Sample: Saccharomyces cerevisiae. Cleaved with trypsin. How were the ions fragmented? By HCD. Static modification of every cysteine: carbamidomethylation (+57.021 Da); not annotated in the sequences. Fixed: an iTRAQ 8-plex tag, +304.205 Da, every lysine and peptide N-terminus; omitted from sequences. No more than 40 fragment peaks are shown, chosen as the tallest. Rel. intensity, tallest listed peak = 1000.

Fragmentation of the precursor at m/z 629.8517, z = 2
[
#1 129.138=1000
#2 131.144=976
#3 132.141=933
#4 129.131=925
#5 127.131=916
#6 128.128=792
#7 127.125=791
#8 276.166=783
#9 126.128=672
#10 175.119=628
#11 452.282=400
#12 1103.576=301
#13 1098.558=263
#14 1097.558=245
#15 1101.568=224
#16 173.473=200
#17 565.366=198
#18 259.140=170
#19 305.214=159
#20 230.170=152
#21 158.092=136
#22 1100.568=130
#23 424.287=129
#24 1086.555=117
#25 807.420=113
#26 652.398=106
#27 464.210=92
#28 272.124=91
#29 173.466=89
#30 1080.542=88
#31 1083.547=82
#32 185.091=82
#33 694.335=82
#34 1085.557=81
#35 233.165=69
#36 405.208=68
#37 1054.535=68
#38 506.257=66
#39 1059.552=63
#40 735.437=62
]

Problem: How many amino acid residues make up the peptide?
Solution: 8 residues.

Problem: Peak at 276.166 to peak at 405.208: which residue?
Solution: The gap amounts to 129.042; the matching residue is glutamate (E) at residue mass 129.043.

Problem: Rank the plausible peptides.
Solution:
* FISTTETR 99%

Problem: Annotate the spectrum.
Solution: 158.092 = y1-NH3 | 175.119 = y1 | 259.140 = y2-NH3 | 276.166 = y2 | 305.214 = cleaved tag | 405.208 = y3 | 424.287 = a1 | 452.282 = b1 | 506.257 = y4 | 565.366 = b2 | 652.398 = b3 | 694.335 = y6 | 735.437 = b4-H2O | 807.420 = y7